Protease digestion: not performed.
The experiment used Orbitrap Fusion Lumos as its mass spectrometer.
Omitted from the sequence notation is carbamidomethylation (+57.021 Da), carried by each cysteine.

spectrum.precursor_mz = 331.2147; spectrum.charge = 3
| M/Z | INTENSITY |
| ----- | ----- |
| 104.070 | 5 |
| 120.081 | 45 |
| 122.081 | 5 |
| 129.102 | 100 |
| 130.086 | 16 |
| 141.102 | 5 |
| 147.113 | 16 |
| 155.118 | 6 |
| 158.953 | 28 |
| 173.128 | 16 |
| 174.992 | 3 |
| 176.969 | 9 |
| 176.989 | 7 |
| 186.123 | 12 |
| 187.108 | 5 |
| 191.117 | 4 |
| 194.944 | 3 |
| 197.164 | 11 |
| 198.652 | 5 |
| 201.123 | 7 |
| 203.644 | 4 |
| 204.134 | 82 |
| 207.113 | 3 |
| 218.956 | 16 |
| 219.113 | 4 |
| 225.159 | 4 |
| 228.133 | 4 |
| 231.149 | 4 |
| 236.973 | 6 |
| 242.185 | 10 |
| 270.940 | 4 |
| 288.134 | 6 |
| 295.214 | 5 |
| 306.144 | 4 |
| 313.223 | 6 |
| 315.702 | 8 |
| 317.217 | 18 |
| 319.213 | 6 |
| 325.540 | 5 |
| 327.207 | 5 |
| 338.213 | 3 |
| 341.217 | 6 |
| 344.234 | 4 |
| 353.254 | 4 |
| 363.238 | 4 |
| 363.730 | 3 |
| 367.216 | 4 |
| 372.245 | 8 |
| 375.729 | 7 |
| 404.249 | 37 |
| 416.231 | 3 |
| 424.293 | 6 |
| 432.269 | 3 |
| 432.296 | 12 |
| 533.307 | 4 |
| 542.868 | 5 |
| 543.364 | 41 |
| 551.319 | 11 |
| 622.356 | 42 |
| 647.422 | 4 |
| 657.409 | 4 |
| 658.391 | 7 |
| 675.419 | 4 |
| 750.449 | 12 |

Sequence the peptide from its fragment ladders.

Precursor neutral mass is 990.622 Da (m/z 331.2147, charge state 3+).

y series from the C-terminal end, starting value H2O + H+ (19.018):
y1 147.113: +128.095 = K
y2 204.134: +57.021 = G
y3 317.217: +113.083 = L/I
y4 404.249: +87.032 = S
y5 551.319: +147.070 = F
y6 622.356: +71.037 = A
y7 750.449: +128.093 = K
From the last y ion to the whole peptide (MH+): 241.18 = a mass that would fit K + L/I

b series, read from the N-terminus, starting from a proton (1.007):
b2 242.185: +241.178 = a mass that would fit K + L/I
b? 675.419: +433.234 = residues left unassigned
Last b ion to whole peptide (MH+, less water): 298.20 = residues left unassigned

Combined: {241.178}KAFSLGK. These steps give only the mass of each gap. Read L as L or I.

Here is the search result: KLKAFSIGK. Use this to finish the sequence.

- KL: calculated 241.179, observed 241.178
The peptide's calculated mass is 990.623 Da.

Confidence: 99%
Ions assigned:
129.102 y1-H2O
204.134 y2
120.081 imm(F)
622.356 y6
404.249 y4
317.217 y3
173.128 int SI-CO
147.113 y1
130.086 y1-NH3
750.449 y7
186.123 y2-H2O
551.319 y5
242.185 b2
375.729 y7^2
201.123 int SI
658.391 b6-NH3
288.134 int AFS-H2O
313.223 int LKA
424.293 b4-NH3
325.540 precursor-NH3^3
187.108 y2-NH3
657.409 b6-H2O
306.144 int AFS
647.422 a6
225.159 b2-NH3
353.254 b3-NH3
675.419 b6
219.113 int AF
191.117 int AF-CO
367.216 y7-NH3^2
533.307 y5-H2O
338.213 b6^2
432.269 y8^2